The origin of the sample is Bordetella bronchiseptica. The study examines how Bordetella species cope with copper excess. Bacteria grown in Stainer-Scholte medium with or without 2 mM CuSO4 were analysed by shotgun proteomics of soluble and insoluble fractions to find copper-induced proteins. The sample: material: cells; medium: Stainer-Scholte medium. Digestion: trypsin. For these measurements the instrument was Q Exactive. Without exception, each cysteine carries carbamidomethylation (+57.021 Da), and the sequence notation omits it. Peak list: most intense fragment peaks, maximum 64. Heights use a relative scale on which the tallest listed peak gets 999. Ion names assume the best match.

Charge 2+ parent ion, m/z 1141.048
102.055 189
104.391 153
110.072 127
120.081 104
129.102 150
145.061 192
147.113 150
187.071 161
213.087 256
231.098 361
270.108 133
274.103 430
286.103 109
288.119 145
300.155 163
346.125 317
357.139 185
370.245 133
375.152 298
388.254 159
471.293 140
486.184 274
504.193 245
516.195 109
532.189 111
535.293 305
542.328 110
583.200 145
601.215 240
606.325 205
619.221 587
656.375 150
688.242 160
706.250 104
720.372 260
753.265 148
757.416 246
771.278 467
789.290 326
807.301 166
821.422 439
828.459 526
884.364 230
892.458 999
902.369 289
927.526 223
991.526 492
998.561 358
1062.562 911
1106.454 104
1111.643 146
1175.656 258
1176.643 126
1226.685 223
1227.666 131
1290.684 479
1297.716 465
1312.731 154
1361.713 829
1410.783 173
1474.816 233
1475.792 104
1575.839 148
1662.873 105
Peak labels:
  102.055 Imm-E
  129.102 y1-H2O
  145.061 b2
  147.113 y1
  187.071 int GE
  213.087 int ET-H2O
  231.098 int ET
  270.108 int GET-H2O
  274.103 b3
  288.119 int GET
  300.155 int IAD
  346.125 int TED
  357.139 b4-H2O
  370.245 y3-H2O
  375.152 b4
  388.254 y3
  471.293 y4-CH4SO
  486.184 b5-H2O
  504.193 b5
  535.293 y4
  542.328 y5-CH4SO
  601.215 b6-H2O
  606.325 y5
  619.221 b6
  656.375 y6-CH4SO
  688.242 b7-H2O
  706.250 b7
  720.372 y6
  757.416 y7-CH4SO
  789.290 b8-H2O
  807.301 b8
  821.422 y7
  828.459 y8-CH4SO
  892.458 y8
  902.369 b9-H2O
  927.526 y9-CH4SO
  991.526 y9
  998.561 y10-CH4SO
  1062.562 y10
  1106.454 b11
  1111.643 y11-CH4SO
  1175.656 y11
  1290.684 y12
  1297.716 y13-CH4SO
  1361.713 y13
  1575.839 y15
  1662.873 y16
Candidates, best first:
1. SGETEDSTIADIAVATNAM[Oxidation]QIK	99%
Calculated monoisotopic mass: 2280.0791 Da; Bonds covered: 19 of 21; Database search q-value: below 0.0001; Source protein: Enolase (eno, Q7WD75); Protein positions: 368-389; Organism: Bordetella bronchiseptica; Order taken from the database: S1-G2, Q20-I21